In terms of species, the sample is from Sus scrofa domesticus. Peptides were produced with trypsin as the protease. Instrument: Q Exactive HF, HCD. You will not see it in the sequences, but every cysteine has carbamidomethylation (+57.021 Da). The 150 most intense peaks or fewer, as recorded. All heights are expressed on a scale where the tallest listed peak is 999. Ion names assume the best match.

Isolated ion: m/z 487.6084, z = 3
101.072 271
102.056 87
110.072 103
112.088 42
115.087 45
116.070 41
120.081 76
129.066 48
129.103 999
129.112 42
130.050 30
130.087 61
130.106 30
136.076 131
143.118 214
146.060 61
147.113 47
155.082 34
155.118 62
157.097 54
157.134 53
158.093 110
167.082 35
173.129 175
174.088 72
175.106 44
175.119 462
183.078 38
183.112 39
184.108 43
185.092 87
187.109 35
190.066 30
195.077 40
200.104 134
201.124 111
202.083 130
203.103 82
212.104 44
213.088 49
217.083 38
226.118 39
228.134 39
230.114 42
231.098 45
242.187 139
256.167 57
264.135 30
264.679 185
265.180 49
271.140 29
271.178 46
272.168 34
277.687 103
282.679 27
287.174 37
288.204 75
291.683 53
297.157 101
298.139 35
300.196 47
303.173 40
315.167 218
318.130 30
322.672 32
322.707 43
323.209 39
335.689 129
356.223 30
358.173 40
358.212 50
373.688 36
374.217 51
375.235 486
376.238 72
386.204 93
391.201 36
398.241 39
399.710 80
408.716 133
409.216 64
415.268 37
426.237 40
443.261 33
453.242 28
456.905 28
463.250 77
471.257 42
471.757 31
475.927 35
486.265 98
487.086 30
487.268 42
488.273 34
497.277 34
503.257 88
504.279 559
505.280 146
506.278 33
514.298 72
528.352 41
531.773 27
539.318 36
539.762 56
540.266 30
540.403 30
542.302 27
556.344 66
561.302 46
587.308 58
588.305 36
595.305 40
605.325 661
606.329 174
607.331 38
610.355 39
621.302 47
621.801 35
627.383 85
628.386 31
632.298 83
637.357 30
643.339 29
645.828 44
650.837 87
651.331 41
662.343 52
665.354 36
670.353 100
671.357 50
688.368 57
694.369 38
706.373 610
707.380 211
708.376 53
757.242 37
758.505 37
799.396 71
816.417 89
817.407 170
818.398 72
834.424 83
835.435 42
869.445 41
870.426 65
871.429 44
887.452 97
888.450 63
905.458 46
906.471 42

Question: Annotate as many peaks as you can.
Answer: 101.072 = immonium Q, 102.056 = immonium E, 112.088 = immonium R-NH3, 129.112 = immonium R, 158.093 = y1-NH3, 175.119 = y1, 242.187 = b2, 271.178 = y2-NH3, 288.204 = y2, 297.157 = internal NSL-H2O, 315.167 = internal NSL, 318.130 = internal TES, 358.212 = y3-NH3, 375.235 = y3, 376.238 = y3 iso1, 386.204 = internal NSLA, 408.716 = y7-H2O++, 409.216 = y7-H2O++ iso1, 415.268 = a4, 426.237 = b4-NH3, 443.261 = b4, 453.242 = y8++, 486.265 = y4-H2O, 487.268 = y4-H2O iso1, 504.279 = y4, 505.280 = y4 iso1, 528.352 = a5, 539.318 = b5-NH3, 556.344 = b5, 587.308 = b11++, 588.305 = y5-NH3, 605.325 = y5, 606.329 = y5 iso1, 607.331 = y5 iso2, 610.355 = b6-NH3, 627.383 = b6, 628.386 = b6 iso1, 665.354 = y12-H2O++, 688.368 = y6-H2O, 706.373 = y6, 707.380 = y6 iso1, 816.417 = y7-H2O, 817.407 = y7-NH3, 834.424 = y7, 887.452 = y8-H2O, 888.450 = y8-H2O iso1

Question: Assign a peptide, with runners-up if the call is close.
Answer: LKNSLAQTTESLR
Conf.: very high